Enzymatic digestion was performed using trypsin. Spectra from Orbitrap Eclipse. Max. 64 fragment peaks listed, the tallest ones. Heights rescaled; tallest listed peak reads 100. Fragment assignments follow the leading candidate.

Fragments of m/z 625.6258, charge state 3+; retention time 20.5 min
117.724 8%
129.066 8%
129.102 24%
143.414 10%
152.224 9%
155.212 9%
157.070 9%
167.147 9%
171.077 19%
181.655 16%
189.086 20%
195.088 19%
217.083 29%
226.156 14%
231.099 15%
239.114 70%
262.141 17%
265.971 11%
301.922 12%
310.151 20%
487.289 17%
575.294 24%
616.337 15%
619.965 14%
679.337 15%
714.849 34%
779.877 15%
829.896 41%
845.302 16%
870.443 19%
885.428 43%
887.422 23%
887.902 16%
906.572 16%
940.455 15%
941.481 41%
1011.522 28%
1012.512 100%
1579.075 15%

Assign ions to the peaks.
a2 189.086 | b2 217.083 | y2 262.141 | y4 487.289 | y5 616.337 | y12^2 679.337 | y13^2 714.849 | y15^2 829.896 | b8-17 845.302 | y8 885.428 | y16^2 887.422

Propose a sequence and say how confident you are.
TDTEADQTKPGDEPKKD
Certainty: confident, 99%